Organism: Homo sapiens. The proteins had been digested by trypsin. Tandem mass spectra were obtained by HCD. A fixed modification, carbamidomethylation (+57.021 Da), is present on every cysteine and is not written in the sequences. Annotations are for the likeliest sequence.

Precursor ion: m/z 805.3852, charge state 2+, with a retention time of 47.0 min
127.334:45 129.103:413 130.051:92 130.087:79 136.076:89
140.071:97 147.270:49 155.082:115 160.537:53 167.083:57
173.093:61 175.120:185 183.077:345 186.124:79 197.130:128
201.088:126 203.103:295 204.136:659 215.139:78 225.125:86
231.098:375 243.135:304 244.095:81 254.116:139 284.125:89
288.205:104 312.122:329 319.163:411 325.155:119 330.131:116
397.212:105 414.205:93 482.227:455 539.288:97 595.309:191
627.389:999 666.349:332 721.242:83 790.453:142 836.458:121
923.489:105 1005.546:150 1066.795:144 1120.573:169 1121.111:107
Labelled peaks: 204.136 (y(2) +GK) | 319.163 (y(3) +D) | 482.227 (y(4) +Y) | 595.309 (y(5) +L) | 666.349 (y(6) +A) | 836.458 (y(8) +GL) | 923.489 (y(9) +S) | 201.088 (b(2) +EA) | 330.131 (b(3) +E) | 129.103 (y(1)-18) | 130.087 (y(1)-17) | 186.124 (y(2)-18) | 183.077 (b(2)-18) | 312.122 (b(3)-18) | 173.093 (a(2)) | 215.139 (int EL-28) | 225.125 (int EL-18) | 243.135 (int EL) | 136.076 (Y immonium)
Proposed peptide: EAELEN(deam)SGLALYDGK - 98%
Mods: deamidation on N6 | Elemental formula: C69H108N16O28 | Calculated monoisotopic mass: 1608.7519 Da | Mass error: +2.5 ppm | Backbone bonds with an ion: 9 of 14 | Source protein: Zinc finger CCHC domain-containing protein 8 (ZCCHC8, Q6NZY4) | Observed mass: 1608.756 Da | Order not shown by the fragments: E1-A2, L4-N6, G8-L9, G14-K15